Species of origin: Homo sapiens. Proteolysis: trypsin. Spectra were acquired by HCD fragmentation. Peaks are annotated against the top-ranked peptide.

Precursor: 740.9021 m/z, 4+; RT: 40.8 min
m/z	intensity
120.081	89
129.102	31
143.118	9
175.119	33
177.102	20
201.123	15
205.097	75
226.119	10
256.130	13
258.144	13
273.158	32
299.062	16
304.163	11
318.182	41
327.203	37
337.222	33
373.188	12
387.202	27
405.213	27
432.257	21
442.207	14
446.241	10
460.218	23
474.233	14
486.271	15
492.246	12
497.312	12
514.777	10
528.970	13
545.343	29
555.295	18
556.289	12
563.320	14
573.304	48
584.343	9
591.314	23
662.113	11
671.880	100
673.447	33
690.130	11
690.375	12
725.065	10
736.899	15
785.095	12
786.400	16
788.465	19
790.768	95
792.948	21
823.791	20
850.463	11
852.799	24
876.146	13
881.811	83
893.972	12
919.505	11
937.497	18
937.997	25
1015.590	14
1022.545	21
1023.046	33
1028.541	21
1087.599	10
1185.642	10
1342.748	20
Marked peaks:
m/z 671.880: y11^2
m/z 790.768: y21^3
m/z 120.081: Imm-F
m/z 881.811: y24^3
m/z 205.097: b2
m/z 573.304: b6-18
m/z 318.182: b3
m/z 327.203: int. PTK
m/z 1023.046: y18^2 M+1
m/z 337.222: y5^2
m/z 175.119: y1
m/z 545.343: y4
m/z 405.213: b4
m/z 387.202: b4-18
m/z 937.997: y16^2 M+1
m/z 852.799: y23^3
m/z 591.314: b6
m/z 1022.545: y18^2
m/z 792.948: y13^2
m/z 432.257: y3
m/z 1342.748: y11
m/z 823.791: y22^3
m/z 177.102: a2
m/z 788.465: y6
m/z 555.295: int. PMVNL
m/z 937.497: y16^2
m/z 201.123: int. IS
m/z 474.233: b5-18
m/z 1015.590: y8
m/z 563.320: a6
m/z 258.144: int. KE
m/z 528.970: y13^3
m/z 492.246: b5
m/z 893.972: y15^2
m/z 497.312: int. PTKGL
m/z 304.163: y2
m/z 850.463: y14^2
m/z 919.505: y25^3
m/z 1185.642: y21^2
m/z 584.343: int. PTKGLS
Possible identities:
  FGISSVPTKGLSSDNKPMVNLDKLKER, 99%
Modified residues: none
Elemental formula: C129H218N36O41S
Matched intensity: 76%
Organism: Homo sapiens
Precursor neutral mass: 2959.579 Da